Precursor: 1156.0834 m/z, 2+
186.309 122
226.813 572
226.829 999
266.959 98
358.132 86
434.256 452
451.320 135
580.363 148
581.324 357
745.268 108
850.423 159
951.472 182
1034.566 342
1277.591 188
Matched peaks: 434.256: b1 | 451.320: y1 | 580.363: y2 | 581.324: b2 | 850.423: b5 | 951.472: b6 | 1034.566: y6 | 1277.591: b8
First choice: [TMTpro]-EFPGDTYYPEIDEK[TMTpro]
Assignment confidence: 0.99
Other contenders: none
Modified residues: a TMTpro tag on the N-terminus and a TMTpro tag on K14 | Cleavages seen: 7 of 13 | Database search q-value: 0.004 | Organism: Bdellovibrio bacteriovorus

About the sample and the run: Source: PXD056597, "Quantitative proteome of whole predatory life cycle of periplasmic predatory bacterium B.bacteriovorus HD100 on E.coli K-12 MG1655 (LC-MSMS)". The biological material was derived from Bdellovibrio bacteriovorus HD100. Sample conditions: strain: HD100 and K-12 MG1655; material: cell pellet; genotype: wild type; medium: Ca/HEPES buffer. The digest was prepared with trypsin. Which instrument? Orbitrap Fusion Lumos.